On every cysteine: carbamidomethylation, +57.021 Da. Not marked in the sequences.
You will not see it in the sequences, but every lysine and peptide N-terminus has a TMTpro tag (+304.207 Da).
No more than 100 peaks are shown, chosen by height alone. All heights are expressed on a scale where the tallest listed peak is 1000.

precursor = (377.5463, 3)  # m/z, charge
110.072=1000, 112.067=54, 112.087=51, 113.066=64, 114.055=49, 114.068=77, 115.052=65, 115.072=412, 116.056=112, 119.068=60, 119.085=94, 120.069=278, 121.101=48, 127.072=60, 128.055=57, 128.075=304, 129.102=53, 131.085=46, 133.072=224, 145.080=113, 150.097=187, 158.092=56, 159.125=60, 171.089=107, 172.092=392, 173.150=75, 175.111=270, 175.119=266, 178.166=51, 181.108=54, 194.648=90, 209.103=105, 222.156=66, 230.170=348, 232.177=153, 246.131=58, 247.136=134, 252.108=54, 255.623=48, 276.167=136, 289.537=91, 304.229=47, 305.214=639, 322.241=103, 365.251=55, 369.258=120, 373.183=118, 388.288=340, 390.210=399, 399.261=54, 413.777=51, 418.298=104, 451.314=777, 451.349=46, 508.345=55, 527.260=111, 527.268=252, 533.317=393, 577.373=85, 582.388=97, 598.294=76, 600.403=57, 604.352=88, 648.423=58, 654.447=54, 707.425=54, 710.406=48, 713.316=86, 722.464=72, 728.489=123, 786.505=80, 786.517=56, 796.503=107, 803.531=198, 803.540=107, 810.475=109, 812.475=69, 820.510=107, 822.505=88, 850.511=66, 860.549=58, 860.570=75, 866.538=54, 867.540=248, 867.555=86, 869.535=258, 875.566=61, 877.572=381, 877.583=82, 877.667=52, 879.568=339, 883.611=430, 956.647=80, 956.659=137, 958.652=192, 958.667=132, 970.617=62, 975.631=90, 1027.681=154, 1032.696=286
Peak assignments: immonium H = 110.072; immonium R-NH3 = 112.087; y1-NH3+ = 158.092; y1+ = 175.119; y4-NH3++ = 255.623; y2+ = 276.167; cleaved tag = 305.214; y3-NH3+ = 373.183; y3+ = 390.210; b1+ = 418.298; y4+ = 527.268
Potential peptides: {"IDAHNTR": 0.99}
Precursor mass error: +0.5 ppm | Backbone bonds with an ion: 5 of 6 | Source protein: Ketohexokinase (KHK, P50053) | Residues: 153-159 | Protein's organism: Homo sapiens | Measured neutral mass: 1129.617 Da | Order taken from the database: D2-A3

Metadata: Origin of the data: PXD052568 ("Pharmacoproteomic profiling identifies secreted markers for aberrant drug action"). The sample was taken from Homo sapiens. Experimental condition: strain: HepaRG. Digestion enzyme: trypsin.